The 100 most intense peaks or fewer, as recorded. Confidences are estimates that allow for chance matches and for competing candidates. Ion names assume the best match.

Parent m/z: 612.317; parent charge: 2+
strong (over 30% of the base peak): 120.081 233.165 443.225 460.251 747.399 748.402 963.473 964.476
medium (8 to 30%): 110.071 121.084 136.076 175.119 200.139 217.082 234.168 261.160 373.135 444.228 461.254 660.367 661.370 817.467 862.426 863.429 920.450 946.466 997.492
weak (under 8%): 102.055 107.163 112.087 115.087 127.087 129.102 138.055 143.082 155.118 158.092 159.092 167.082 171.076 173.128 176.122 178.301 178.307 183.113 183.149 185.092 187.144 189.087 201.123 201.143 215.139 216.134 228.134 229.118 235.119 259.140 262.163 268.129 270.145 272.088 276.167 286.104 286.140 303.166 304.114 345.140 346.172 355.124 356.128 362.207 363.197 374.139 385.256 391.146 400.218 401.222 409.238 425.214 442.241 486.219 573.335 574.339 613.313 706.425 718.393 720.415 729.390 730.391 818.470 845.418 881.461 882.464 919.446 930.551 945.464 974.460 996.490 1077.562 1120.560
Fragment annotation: imm(R-NH3) = 112.087; imm(F) = 120.081; imm(F) M+1 = 121.084; y1-NH3 = 158.092; internal PS-H2O = 167.082; internal ST-H2O = 171.076; internal SI-CO = 173.128; y1 = 175.119; y1 M+1 = 176.122; internal SI-H2O = 183.113; internal PS = 185.092; internal IT-CO = 187.144; internal ST = 189.087; internal SI = 201.123; internal IT = 215.139; internal TD = 217.082; a2 = 233.165; a2 M+1 = 234.168; y2-NH3 = 259.140; b2 = 261.160; b2 M+1 = 262.163; internal PST-H2O = 268.129; y2 = 276.167; internal TDS-H2O = 286.104; internal PST = 286.140; internal TDS = 304.114; y3-NH3 = 346.172; b3 = 362.207; y3 = 363.197; internal TDSS = 391.146; y4-H2O = 442.241; y4-NH3 = 443.225; y4-NH3 M+1 = 444.228; y4 = 460.251; y4 M+1 = 461.254; y5 = 573.335; y6 = 660.367; y7-H2O = 729.390; y7 = 747.399; y8 = 862.426; y9-H2O = 945.464; y9 = 963.473
What it could be:
1. FITDSSIPSTR, probability 99%
Modifications: none
Matched intensity: 57%
Protein's organism: Scylla paramamosain
Apparently also in the isolation window: AASDIAM[Oxidation]TELPPTHPIR, 3+, precursor 612.65. Ions: b2 = 143.082; b4 = 345.140; y3 = 385.256; y6 = 720.415; y7 = 817.467; y8 = 930.551

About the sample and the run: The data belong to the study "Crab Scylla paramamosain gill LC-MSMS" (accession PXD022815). Taxonomy: Scylla paramamosain. Digestion: trypsin. Setup: Orbitrap Fusion Lumos, HCD.